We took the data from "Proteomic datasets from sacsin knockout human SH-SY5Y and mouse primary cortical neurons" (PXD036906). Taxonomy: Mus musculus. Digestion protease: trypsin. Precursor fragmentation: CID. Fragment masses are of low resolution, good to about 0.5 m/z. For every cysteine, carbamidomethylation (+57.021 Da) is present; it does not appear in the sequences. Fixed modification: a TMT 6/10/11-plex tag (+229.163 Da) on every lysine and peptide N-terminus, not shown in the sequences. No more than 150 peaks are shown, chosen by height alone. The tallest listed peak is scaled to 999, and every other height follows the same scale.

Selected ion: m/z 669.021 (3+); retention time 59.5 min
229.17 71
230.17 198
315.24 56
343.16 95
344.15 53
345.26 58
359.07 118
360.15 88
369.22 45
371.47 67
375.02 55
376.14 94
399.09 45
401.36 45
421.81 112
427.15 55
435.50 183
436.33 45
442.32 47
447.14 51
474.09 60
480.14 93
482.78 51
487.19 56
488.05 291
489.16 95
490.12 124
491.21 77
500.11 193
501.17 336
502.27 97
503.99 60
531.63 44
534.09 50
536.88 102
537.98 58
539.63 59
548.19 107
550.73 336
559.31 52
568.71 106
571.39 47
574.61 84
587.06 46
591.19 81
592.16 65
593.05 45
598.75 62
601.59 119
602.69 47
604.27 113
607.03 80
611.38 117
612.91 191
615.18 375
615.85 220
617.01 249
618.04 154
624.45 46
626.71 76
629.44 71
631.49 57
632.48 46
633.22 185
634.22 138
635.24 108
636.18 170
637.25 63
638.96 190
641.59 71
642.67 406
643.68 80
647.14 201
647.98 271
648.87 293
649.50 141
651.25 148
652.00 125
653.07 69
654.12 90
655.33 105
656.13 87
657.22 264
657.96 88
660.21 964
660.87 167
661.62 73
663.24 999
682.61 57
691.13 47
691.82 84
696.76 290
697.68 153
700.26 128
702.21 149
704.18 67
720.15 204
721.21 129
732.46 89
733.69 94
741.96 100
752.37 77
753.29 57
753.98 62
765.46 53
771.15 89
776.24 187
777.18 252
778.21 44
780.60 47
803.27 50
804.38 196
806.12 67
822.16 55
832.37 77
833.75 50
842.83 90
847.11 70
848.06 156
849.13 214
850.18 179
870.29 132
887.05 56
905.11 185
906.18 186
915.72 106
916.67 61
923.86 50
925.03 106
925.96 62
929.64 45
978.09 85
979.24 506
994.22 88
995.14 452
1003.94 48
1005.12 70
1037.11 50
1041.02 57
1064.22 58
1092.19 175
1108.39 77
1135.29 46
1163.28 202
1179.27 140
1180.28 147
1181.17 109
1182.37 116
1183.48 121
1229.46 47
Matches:
1) RAGLNEMVEYITHSR	99%
Modifications: only the fixed ones | Formula: C83[13C]4H142N25[15N]O26S | Calculated mass: 2004.0414 Da | Intensity explained: 13% | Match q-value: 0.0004 | Protein match: Serine/threonine-protein phosphatase 2A 56 kDa regulatory subunit (Ppp2r5d, Q7TNL5) | Location: 139-153 | Species: Mus musculus | Measured neutral mass: 2004.041 Da | Order taken from the database: R1-M7, Y10-I11, H13-R15
Peaks accounted for:
* 399.09 = y3
* 500.11 = y4
* 776.24 = y6
* 501.17 = b7^2
* 550.73 = b8^2
* 615.18 = b9^2
* 663.24 = prec-H2O^3